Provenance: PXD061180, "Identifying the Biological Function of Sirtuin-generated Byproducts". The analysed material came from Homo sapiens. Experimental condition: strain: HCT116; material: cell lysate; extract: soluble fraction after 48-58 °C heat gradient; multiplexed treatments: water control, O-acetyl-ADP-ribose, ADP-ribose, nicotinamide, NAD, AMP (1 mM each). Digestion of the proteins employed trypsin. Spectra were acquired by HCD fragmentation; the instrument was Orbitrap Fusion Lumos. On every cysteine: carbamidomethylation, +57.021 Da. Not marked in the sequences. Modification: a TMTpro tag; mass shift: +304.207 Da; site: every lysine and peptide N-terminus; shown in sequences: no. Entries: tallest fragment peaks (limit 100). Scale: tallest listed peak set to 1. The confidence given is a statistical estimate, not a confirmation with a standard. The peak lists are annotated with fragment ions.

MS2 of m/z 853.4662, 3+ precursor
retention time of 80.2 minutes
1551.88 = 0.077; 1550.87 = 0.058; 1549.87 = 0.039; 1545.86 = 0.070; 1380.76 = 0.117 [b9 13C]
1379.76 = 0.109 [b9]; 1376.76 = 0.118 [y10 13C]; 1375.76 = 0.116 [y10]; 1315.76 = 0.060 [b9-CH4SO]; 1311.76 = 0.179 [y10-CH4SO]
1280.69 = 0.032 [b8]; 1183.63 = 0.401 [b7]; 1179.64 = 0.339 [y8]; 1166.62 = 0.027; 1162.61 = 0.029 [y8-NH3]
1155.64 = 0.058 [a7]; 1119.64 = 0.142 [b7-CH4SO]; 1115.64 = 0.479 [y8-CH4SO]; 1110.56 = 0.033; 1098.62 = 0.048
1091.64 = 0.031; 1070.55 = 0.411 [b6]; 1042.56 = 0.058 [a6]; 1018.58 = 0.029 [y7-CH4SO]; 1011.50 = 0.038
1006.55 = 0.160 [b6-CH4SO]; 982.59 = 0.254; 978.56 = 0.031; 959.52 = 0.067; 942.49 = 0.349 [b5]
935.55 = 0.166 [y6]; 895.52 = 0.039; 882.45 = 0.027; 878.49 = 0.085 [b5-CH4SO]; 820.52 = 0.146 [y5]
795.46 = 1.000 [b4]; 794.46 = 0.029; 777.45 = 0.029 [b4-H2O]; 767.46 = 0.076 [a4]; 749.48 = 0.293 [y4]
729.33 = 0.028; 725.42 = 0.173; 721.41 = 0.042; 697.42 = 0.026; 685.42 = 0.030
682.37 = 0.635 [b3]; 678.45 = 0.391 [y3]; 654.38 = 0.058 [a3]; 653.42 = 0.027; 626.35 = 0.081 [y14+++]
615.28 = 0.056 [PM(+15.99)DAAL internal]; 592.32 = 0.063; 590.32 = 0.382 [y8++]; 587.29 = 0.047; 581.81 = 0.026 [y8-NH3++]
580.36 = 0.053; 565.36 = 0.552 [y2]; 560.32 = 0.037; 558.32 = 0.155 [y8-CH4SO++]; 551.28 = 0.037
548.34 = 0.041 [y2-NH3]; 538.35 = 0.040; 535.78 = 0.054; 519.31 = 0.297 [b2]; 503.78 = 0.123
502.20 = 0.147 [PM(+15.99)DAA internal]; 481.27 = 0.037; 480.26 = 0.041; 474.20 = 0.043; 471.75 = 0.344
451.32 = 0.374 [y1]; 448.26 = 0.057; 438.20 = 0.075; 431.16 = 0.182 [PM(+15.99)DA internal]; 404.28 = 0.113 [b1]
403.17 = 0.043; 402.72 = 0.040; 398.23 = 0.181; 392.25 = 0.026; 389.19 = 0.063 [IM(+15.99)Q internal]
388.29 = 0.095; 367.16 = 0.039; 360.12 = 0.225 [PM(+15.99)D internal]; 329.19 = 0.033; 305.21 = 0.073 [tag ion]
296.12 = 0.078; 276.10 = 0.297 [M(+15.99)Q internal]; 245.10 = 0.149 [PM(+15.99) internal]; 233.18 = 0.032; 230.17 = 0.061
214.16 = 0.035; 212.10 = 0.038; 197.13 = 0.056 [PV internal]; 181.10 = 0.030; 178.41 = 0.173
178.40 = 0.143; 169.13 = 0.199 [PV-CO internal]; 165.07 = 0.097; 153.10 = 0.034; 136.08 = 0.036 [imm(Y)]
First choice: VDYIM(+15.99)QLPVPM(+15.99)DAALNK (99%)
Mods: oxidation on M5 and oxidation on M11
Elemental formula: C102[13C]14H190N22[15N]4O33S2
Monoisotopic mass: 2557.3781 Da
Share of listed intensity explained: 74%
Backbone bonds with an ion: 15 of 16
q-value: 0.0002
Measured neutral mass: 2557.377 Da
Residues the ladder does not order: P10-M11